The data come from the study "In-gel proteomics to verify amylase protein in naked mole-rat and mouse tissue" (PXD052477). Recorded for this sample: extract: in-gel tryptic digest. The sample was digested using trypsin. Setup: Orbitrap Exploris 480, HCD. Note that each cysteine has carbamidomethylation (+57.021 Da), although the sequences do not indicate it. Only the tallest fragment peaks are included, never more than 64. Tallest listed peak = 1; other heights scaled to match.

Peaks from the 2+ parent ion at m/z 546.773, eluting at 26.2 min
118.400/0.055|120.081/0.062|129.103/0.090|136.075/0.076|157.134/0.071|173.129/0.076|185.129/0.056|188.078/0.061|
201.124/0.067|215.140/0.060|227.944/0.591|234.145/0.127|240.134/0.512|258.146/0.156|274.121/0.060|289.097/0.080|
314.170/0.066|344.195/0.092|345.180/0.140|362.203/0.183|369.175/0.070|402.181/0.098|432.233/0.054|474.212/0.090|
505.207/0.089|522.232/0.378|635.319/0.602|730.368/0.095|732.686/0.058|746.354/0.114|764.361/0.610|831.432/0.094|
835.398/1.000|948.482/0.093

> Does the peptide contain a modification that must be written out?
None to report.

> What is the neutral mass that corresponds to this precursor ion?
A neutral mass of 1091.531 Da follows from (m/z − 1.00728) × 2.

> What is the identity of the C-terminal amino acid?
Lysine [K].

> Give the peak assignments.
835.40 = y7 | 764.36 = y6 | 635.32 = y5 | 240.13 = b3-H2O | 522.23 = y4 | 362.20 = y3 | 258.15 = b3 | 345.18 = y3-NH3 | 234.15 = y2 | 746.35 = y6-H2O | 402.18 = int(LCQ) | 948.48 = y8 | 344.20 = y3-H2O | 129.10 = y1-H2O | 505.21 = y4-NH3 | 289.10 = int(CQ) | 173.13 = int(SL-CO) | 157.13 = int(LA-CO) | 201.12 = int(SL) | 314.17 = int(LAE) | 274.12 = int(LC) | 185.13 = int(LA)

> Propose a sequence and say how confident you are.
GSLAELCQSK, probability 0.99

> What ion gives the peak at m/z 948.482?
m/z 948.482 is due to y8, that is, the last 8 residues (LAELCQSK), charge 1+.

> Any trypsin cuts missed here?
Count: 0.

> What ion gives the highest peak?
The peak at m/z 835.398 comes from y7, that is, the last 7 residues (AELCQSK), charge 1+.